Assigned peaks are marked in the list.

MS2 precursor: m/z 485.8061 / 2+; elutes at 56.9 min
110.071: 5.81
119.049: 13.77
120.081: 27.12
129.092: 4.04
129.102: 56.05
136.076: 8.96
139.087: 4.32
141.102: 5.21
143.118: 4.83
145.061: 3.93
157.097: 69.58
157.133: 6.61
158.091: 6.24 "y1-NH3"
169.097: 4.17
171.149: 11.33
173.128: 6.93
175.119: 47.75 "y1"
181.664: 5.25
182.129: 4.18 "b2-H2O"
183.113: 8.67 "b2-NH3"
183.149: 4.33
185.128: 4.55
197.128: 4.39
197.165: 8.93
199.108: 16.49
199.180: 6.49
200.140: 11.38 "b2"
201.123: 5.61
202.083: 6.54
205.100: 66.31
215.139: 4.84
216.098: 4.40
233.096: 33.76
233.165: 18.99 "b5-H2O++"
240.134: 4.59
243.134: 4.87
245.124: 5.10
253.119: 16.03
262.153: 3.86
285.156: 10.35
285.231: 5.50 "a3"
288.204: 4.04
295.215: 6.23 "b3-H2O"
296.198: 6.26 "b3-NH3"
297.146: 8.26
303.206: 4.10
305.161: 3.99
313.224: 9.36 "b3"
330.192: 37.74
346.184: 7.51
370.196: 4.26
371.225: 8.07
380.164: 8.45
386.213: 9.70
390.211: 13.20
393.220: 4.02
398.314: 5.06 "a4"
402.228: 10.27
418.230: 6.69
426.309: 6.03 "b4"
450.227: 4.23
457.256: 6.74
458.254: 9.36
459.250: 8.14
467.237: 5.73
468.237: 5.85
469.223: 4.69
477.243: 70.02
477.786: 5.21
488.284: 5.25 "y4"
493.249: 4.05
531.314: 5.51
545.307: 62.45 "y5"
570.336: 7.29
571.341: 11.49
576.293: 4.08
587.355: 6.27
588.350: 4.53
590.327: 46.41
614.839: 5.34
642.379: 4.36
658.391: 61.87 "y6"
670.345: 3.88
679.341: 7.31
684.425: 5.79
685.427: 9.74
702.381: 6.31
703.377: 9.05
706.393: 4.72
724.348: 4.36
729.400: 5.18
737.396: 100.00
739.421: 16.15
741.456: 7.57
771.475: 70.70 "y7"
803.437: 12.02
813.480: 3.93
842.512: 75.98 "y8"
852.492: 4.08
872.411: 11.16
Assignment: KAILGALER
Assignment confidence: very strong
Mods: none; Calculated mass: 969.5971 Da; Precursor error: +0.5 ppm; Cleavages seen: 6 of 8; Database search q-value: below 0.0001; Protein's organism: Mycobacterium tuberculosis; Order taken from the database: A6-E8
Likely also present: GVQILAPGGR (2+, m/z 484.29): 157.10: b2 | 285.16: b3 | 386.21: y4 | 457.26: y5 | 570.34: y6

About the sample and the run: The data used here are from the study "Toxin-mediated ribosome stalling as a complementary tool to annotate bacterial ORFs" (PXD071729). Sample from Mycobacterium tuberculosis H37Rv. Digestion: trypsin. The instrument used was Orbitrap Eclipse.